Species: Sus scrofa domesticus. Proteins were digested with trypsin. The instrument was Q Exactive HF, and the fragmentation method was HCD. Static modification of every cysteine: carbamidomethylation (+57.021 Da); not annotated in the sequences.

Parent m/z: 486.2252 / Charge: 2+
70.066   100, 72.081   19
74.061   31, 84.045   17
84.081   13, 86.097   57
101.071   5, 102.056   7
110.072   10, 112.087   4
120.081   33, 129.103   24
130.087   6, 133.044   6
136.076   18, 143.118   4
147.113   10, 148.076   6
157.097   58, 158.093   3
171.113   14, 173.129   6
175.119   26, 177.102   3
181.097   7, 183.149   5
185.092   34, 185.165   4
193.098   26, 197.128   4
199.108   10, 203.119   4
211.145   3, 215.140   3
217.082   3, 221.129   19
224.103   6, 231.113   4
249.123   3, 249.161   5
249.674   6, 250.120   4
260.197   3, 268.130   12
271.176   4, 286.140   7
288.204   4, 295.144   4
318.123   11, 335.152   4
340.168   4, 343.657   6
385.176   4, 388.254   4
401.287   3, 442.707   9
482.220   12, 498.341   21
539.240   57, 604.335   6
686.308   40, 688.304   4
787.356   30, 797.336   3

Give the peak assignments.
y1 (175.119) | y2 (335.152) | y3 (482.220) | y4 (539.240) | y5 (686.308) | y5++ (343.657) | y6 (787.356) | y7++ (442.707) | b2 (185.092) | b3 (286.140) | b7 (797.336) | y1-NH3 (158.093) | y2-NH3 (318.123) | y6-H2O++ (385.176) | b3-H2O (268.130) | a2 (157.097) | int. PT-CO (171.113) | int. PT-H2O (181.097) | int. PT (199.108) | int. TF-CO (221.129) | int. TF-H2O (231.113) | int. TF (249.123) | immonium P (70.066) | immonium T (74.061) | immonium R-NH3 (112.087) | immonium F (120.081) | immonium C(cam) (133.044)

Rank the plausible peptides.
1. SPTFGFCR, probability 99%

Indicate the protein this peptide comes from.
Histidine-rich glycoprotein (A0A8D1ISJ5), residues 212 to 219 (not unique: other genes encoding it, 10).

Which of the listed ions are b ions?
b2, b3 and b7.

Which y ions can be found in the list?
y1, y2, y3, y4, y5, y6 and y7.